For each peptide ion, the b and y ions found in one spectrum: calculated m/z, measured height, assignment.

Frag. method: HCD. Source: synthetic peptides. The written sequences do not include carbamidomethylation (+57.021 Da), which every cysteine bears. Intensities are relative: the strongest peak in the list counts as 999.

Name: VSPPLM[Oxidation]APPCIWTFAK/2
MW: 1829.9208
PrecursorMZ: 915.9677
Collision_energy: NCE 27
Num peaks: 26
147.113 6 y1
187.108 2 b2
218.150 9 y2
284.160 2 b3
365.218 10 y3
381.213 3 b4
466.266 10 y4
494.297 4 b5
560.286 4 y9++
641.333 14 b6
652.345 8 y5
712.370 24 b7
725.865 2 y12++
774.391 17 y13++
809.423 2 b8
822.917 999 y14++
866.433 18 y15++
1022.513 7 y8
1119.566 72 y9
1179.590 6 b11
1190.603 27 y10
1337.638 12 y11
1450.722 4 y12
1466.717 1 b13
1547.775 17 y13
1644.828 1 y14

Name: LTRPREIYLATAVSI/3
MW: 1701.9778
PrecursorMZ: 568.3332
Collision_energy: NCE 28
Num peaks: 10
132.102 182 y1
219.134 481 y2
318.202 9 y3
515.296 12 b8++
571.838 19 b9++
607.356 36 b10++
657.880 166 b11++
693.399 881 b12++
742.933 999 b13++
786.449 433 b14++

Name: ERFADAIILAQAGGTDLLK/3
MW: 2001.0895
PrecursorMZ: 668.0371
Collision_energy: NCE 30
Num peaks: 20
147.113 348 y1
260.197 144 y2
373.281 71 y3
402.206 198 b7++
458.748 257 b8++
515.290 180 b9++
550.809 112 b10++
619.283 144 b5
646.377 306 y6
650.356 290 b12++
690.321 238 b6
703.398 805 y7
774.436 567 y8
803.405 937 b7
902.494 280 y9
916.489 999 b8
973.531 336 y10
1029.573 222 b9
1086.615 126 y11
1100.610 134 b10

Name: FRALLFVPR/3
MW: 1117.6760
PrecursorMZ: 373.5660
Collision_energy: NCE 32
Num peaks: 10
175.119 783 y1
272.172 999 y2
304.177 157 b2
371.240 376 y3
375.214 304 b3
488.298 792 b4
518.309 678 y4
601.382 555 b5
631.393 70 y5
748.450 180 b6

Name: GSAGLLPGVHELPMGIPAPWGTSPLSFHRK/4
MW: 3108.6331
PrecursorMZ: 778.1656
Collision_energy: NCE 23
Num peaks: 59
145.061 43 b2
147.113 15 y1
216.098 24 b3
273.119 75 b4
303.214 13 y2
358.201 125 y9+++
386.203 172 b5
440.273 11 y3
442.759 17 y7++
471.586 97 y12+++
499.287 141 b6
509.769 21 b11++
527.616 148 y14+++
536.799 14 y9++
565.309 21 y10++
565.311 21 y15+++
566.311 16 b12++
587.341 10 y4
658.349 23 y11++
660.349 88 y18+++
674.373 13 y5
706.875 432 y12++
708.869 99 b15++
742.394 66 y13++
752.430 9 b9
765.411 85 b16++
786.744 33 y21+++
790.920 856 y14++
838.774 37 y23+++
847.462 21 y15++
849.456 20 b18++
871.125 999 y24+++
875.973 84 y16++
884.510 58 y7
897.982 12 b19++
908.820 435 y25+++
936.483 18 b28+++
941.493 40 y17++
946.514 90 y26+++
965.521 254 y27+++
971.542 23 y8
989.201 67 y28+++
990.020 258 y18++
991.022 195 b20++
1018.532 20 b11
1019.533 17 b21++
1046.562 33 y19++
1072.590 15 y9
1111.083 19 y20++
1129.611 34 y10
1131.616 87 b12
1179.612 13 y21++
1306.184 20 y24++
1315.691 12 y11
1412.743 38 y12
1416.730 23 b15
1483.781 17 y13
1529.814 52 b16
1580.833 22 y14

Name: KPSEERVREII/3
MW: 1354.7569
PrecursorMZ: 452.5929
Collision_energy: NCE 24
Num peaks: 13
132.102 12 y1
226.155 6 b2
245.186 1 y2
364.190 3 b6++
393.253 9 y6++
442.230 27 b4
457.775 112 y7++
522.296 1 y8++
556.296 4 b9++
565.812 69 y9++
571.272 2 b5
614.338 999 y10++
629.398 1 y5

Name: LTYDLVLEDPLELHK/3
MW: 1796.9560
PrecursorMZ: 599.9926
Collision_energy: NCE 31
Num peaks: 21
147.113 171 y1
215.139 531 b2
284.172 199 y2
368.721 443 y6++
397.256 223 y3
426.235 99 y7++
490.756 68 y8++
493.229 245 b4
526.298 201 y4
547.298 179 y9++
596.832 171 y10++
639.382 97 y5
653.374 103 y11++
705.382 185 b6
736.435 999 y6
792.419 228 y13++
842.943 154 y14++
851.462 450 y7
980.505 617 y8
1093.589 726 y9
1192.657 150 y10

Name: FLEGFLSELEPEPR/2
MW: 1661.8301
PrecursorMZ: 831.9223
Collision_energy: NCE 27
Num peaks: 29
175.119 15 y1
261.160 488 b2
272.172 306 y2
390.202 150 b3
401.214 59 y3
447.224 175 b4
498.267 882 y4
535.280 10 y9++
594.292 215 b5
608.814 15 y10++
627.310 405 y5
637.325 4 y11++
701.846 98 y12++
707.376 134 b6
740.394 343 y6
758.388 64 y13++
794.408 37 b7
869.436 289 y7
923.451 70 b8
956.468 999 y8
1036.535 56 b9
1069.552 660 y9
1165.578 79 b10
1216.621 152 y10
1262.630 4 b11
1273.642 391 y11
1391.673 10 b12
1402.685 308 y12
1515.769 10 y13

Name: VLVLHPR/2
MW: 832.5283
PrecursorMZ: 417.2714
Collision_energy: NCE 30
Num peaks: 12
175.119 91 y1
213.160 518 b2
261.661 101 y4++
272.172 264 y2
311.195 150 y5++
312.228 91 b3
367.737 125 y6++
409.231 337 y3
522.315 595 y4
562.371 8 b5
621.383 999 y5
734.467 209 y6